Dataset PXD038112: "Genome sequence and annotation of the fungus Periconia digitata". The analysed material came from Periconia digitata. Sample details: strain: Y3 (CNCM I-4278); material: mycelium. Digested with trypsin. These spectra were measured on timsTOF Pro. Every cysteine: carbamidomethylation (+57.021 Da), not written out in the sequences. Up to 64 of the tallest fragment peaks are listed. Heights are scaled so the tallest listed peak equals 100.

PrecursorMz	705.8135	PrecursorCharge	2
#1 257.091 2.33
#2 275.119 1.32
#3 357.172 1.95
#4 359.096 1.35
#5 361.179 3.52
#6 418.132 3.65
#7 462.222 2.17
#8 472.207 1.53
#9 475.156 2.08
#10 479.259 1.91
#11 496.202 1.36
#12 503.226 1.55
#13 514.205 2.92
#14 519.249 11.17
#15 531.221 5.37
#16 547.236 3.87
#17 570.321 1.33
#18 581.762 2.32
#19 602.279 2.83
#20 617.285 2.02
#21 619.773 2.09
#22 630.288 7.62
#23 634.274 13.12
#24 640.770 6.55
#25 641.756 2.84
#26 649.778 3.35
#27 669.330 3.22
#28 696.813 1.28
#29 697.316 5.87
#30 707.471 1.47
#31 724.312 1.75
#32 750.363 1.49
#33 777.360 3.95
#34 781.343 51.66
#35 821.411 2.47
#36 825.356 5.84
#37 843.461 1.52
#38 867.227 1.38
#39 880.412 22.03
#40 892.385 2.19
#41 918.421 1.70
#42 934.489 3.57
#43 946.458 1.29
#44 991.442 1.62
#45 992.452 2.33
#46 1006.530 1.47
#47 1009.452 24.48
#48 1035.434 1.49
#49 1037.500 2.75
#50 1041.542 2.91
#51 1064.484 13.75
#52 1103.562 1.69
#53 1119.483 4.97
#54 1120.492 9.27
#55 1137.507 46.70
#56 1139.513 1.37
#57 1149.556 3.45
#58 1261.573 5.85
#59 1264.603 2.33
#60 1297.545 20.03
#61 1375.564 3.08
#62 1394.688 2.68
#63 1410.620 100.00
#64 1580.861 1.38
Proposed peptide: LCQEVFDGTGER [firm]
Monoisotopic mass: 1409.6245 Da; Matched intensity: 73%; Bond coverage: 9 of 11; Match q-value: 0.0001; Neutral mass: 1409.612 Da; Cleavage: one end was not made by the enzyme; Order taken from the database: G10-R12
Fragment ions:
* 1410.620 = parent+
* 781.343 = y7+
* 1137.507 = y10+
* 1009.452 = y9+
* 880.412 = y8+
* 1297.545 = y11+
* 634.274 = y6+
* 519.249 = y5+
* 1120.492 = y10-NH3+
* 630.288 = b5+
* 640.770 = y11-NH3++
* 531.221 = b4+
* 777.360 = b6+
* 361.179 = y3+
* 892.385 = b7+
* 462.222 = y4+
* 357.172 = int. QEV
* 991.442 = y9-H2O+
* 503.226 = a4+
* 696.813 = parent-H2O++